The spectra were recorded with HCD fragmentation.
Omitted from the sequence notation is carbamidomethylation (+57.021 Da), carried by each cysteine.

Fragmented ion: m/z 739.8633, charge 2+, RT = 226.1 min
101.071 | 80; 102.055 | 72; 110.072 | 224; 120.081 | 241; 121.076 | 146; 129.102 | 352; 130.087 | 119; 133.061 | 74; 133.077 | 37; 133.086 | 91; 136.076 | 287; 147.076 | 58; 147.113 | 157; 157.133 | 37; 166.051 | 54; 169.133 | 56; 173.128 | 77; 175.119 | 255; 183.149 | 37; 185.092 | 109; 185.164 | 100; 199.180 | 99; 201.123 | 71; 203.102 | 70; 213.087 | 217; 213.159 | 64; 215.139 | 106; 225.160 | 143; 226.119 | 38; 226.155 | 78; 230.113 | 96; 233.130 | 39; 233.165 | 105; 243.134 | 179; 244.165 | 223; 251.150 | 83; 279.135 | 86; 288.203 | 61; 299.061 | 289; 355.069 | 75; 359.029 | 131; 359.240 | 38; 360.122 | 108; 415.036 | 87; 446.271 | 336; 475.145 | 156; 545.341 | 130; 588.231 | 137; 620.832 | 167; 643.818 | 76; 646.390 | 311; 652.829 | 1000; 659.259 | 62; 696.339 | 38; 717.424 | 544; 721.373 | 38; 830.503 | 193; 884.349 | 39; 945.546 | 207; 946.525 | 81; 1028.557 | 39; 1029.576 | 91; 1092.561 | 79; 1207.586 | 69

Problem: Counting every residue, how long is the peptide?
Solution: Peptide length = 14 residues.

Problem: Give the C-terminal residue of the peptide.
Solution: Arginine (R)

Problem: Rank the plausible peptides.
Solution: SSPDM(+15.99)DLATVSALR
Reliability: 99%

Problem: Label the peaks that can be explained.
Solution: y12²⁺ = 652.829 | y7 = 717.424 | y4 = 446.271 | y6 = 646.390 | y1 = 175.119 | y9 = 945.546 | y8 = 830.503 | y12-CH4SO²⁺ = 620.832 | internal PDM(+15.99)D = 475.145 | internal PDM(+15.99)DL = 588.231 | y5 = 545.341 | internal PDM(+15.99) = 360.122 | y10 = 1092.561 | y12-H2O²⁺ = 643.818 | y11 = 1207.586 | y2 = 288.203 | a2 = 147.076 | y3 = 359.240 | y13²⁺ = 696.339

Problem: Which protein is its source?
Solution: Pyrroline-5-carboxylate reductase 1, mitochondrial (PYCR1, P32322), residues 33 to 46.

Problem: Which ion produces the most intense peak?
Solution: At m/z 652.829 the ion is y12²⁺, which denotes the last 12 residues (PDMDLATVSALR), charge 2+.

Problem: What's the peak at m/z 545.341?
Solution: Ion y5 is the peak at m/z 545.341: the last 5 residues (VSALR), charge 1+.

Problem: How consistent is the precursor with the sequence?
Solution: Error +2.6 ppm vs. calculated m/z 739.8614.